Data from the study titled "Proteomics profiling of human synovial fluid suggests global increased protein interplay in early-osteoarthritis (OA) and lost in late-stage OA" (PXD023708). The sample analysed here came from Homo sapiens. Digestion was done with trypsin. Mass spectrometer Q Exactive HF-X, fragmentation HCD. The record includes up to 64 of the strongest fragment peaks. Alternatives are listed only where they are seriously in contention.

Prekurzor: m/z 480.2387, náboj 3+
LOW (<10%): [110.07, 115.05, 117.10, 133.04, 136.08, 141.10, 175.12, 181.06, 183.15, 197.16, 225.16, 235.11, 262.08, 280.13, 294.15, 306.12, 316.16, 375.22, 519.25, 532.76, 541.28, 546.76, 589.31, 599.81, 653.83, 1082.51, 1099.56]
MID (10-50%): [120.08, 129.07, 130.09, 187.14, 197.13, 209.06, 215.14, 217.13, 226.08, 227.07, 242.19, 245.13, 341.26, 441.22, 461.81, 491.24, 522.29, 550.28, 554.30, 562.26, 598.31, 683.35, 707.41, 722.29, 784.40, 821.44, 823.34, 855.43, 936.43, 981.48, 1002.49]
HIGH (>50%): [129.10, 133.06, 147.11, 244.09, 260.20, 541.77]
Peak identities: 120.08 (immonium F); 129.10 (y_1-H2O); 130.09 (y_1-NH3); 133.04 (immonium C(cam)); 147.11 (y_1); 187.14 (int. LT-CO); 197.13 (int. LT-H2O); 215.14 (int. LT); 226.08 (b_2-H2O); 227.07 (b_2-NH3); 242.19 (y_2-H2O); 244.09 (b_2); 260.20 (y_2); 262.08 (int. TC(+57.02)); 375.22 (y_3); 491.24 (y_7^2+); 522.29 (y_4); 532.76 (y_8-H2O^2+); 541.77 (y_8^2+); 562.26 (int. NK(+57.02)FD); 589.31 (y_9-H2O^2+); 598.31 (y_9^2+); 653.83 (y_10-NH3^2+); 707.41 (y_5); 981.48 (y_7)
Leading candidate: DQLTC(+57.02)NK(+57.02)FDLK
Confidence in the match: good
Alternative assignments: nothing close
Modified residues: carbamidomethylation on C5 and carbamidomethylation on K7; Molecular formula: C61H99N17O21S; Error: +1.4 ppm; Share of listed intensity explained: 54%; Bond coverage: 8 of 10; Protein match: Complement C3 (C3, P01024); Protein's organism: Homo sapiens; Stretches of unproven order: D1-Q2, C5-N6